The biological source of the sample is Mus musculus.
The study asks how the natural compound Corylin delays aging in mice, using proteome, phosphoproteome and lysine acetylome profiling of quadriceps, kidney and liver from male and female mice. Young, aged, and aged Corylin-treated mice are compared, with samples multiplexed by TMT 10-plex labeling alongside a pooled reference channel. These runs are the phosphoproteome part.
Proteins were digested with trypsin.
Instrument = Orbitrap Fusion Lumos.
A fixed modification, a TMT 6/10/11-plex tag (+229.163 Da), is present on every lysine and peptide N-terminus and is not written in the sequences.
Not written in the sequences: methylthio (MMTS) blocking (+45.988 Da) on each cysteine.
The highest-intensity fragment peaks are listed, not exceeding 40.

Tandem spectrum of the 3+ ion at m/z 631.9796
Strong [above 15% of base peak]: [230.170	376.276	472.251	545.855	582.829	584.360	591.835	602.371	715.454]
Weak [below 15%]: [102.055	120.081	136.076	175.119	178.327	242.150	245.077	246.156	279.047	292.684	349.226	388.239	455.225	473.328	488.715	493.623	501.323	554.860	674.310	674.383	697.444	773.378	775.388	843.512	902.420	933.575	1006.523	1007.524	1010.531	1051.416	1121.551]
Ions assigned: y4 at 472.251; b4 at 602.371; intact tag at 230.170; b5 at 715.454; b4-H2O at 584.360; y6 at 674.310; y2 at 246.156; b3 at 501.323; y7 at 773.378; b6 at 843.512; y9 at 1051.416; y1 at 175.119; b2 at 388.239; b5-H2O at 697.444; y8 at 902.420; imm(E) at 102.055; y4-NH3 at 455.225; a3 at 473.328; b8 at 1121.551; int CE at 279.047; int LQ at 242.150
Possible sequences:
- GTLTLQCEVSDPEAR (secure)
Mods: only the fixed ones; Elemental formula: C75[13C]4H133N20[15N]O28S2; Precursor mass error: -0.3 ppm; Intensity explained: 46%; Cleavages seen: 11 of 14; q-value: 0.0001; Protein: Obscurin (Obscn, A2AAJ9); Location: 3094-3108; Taxon: Mus musculus; Order not fixed by the main ion series: G1-T2, S10-D11, P12-E13